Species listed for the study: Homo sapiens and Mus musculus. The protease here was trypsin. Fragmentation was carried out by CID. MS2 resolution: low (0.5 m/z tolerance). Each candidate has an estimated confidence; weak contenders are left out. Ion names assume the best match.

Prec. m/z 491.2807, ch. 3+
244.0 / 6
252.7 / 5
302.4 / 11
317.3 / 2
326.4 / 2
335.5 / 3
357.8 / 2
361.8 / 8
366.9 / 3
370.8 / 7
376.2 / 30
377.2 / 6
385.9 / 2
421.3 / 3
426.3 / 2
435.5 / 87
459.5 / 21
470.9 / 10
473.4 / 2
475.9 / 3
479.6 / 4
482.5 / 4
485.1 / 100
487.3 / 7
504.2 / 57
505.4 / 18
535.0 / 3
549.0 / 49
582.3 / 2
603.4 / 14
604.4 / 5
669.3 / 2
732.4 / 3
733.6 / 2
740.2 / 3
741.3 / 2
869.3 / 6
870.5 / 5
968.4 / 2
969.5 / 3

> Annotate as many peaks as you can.
252.7 y2^2+, 302.4 y3^2+, 370.8 b6^2+, 376.2 y1, 377.2 y1 13C, 435.5 b7^2+, 487.3 y2-NH3, 504.2 y2, 505.4 y2 13C, 549.0 b9^2+, 582.3 b4, 603.4 y3, 604.4 y3 13C, 669.3 b5, 732.4 y4, 740.2 b6, 869.3 b7, 968.4 b8

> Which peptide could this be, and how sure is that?
(tmt)-HSGASAEVQK(tmt)
Assignment confidence: almost certain, 99%

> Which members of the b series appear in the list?
b4, b5, b6, b7, b8 and b9.

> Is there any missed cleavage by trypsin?
The peptide contains none.

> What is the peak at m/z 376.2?
At m/z 376.2: y1, corresponding to the last residue (K), charge 1+.

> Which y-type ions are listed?
y1, y2, y3 and y4.